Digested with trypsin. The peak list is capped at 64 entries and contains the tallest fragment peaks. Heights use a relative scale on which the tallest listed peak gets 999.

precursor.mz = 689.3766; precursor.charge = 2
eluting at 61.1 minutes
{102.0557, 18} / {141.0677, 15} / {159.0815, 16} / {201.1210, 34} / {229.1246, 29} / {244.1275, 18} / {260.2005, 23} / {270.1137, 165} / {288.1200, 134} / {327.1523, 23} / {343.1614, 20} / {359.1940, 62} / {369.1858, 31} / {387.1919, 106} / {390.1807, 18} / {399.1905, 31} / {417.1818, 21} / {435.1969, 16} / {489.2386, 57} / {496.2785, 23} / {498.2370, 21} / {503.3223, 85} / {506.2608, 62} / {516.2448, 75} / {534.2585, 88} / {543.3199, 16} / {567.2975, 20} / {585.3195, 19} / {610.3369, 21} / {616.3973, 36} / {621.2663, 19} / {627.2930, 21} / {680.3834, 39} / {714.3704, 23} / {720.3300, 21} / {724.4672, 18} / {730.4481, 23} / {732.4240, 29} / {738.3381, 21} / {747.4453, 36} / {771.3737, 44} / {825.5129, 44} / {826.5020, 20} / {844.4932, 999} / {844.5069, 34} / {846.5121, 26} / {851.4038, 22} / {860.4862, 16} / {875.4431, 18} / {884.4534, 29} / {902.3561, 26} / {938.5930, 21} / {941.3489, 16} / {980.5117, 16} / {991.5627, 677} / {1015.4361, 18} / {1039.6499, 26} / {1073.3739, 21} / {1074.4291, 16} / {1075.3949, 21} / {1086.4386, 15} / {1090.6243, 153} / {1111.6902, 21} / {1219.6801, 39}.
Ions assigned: 102.0557 (Imm-E), 141.0677 (b2-H2O), 244.1275 (int. GSV), 260.2005 (y2), 270.1137 (b3-H2O), 288.1200 (b3), 359.1940 (a4), 387.1919 (b4), 496.2785 (y9++), 503.3223 (y5), 506.2608 (a5), 516.2448 (b5-H2O), 534.2585 (b5), 610.3369 (y11++), 616.3973 (y6), 680.3834 (prec-H2O++), 747.4453 (y7), 826.5020 (y8-H2O), 844.4932 (y8), 875.4431 (b8), 991.5627 (y9), 1090.6243 (y10), 1219.6801 (y11)
Best hit: GTEVFPMLGSVLK
Match confidence: 0.99
Mods: none | Formula: C63H104N14O18S | Calculated monoisotopic mass: 1376.7374 Da | Mass error: +0.9 ppm | Share of listed intensity explained: 75% | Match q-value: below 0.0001 | Precursor neutral mass: 1376.739 Da | Residues whose order the peaks leave open: G1-T2, G9-V11, L12-K13